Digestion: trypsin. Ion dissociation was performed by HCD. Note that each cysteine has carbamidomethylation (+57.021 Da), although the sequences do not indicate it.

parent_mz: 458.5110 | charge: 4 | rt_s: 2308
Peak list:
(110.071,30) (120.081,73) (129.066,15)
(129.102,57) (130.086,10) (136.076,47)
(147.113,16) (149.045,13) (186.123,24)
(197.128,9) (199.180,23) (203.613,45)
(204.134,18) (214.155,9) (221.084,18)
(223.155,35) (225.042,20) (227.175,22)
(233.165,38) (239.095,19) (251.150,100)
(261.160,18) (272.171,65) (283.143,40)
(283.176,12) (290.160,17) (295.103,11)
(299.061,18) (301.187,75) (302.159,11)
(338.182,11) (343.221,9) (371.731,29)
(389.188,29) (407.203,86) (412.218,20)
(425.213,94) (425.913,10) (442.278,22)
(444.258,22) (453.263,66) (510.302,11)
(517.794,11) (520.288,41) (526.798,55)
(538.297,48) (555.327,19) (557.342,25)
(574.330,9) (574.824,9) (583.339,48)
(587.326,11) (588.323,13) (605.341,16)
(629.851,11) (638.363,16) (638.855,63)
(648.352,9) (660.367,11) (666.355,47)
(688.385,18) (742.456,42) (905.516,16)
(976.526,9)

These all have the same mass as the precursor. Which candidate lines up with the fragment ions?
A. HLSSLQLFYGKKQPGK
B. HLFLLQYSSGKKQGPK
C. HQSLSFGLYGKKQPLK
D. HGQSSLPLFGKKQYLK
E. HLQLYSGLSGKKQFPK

Which one? A, HLSSLQLFYGKKQPGK. Count the b and y ions that match: 16 for A, 7 for B, 1 for C, 1 for D and 2 for E.

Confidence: 99%
Assignments:
ion	m/z
Imm-H	110.071
Imm-F	120.081
y1-H2O	129.102
y1-NH3	130.086
Imm-Y	136.076
y1	147.113
y2-H2O	186.123
y2	204.134
a2	223.155
internal LF-CO	233.165
b2	251.150
internal LF	261.160
y3-H2O	283.176
y3	301.187
b3	338.182
y6++	343.221
y7++	371.731
b4-H2O	407.203
y4-NH3	412.218
b4	425.213
internal GKKQ	442.278
y8++	453.263
a5	510.302
b5-H2O	520.288
y9++	526.798
b5	538.297
y5	557.342
y10-NH3++	574.824
y10++	583.339
a6	638.363
y11-NH3++	638.855
b6	666.355
y7	742.456
y8	905.516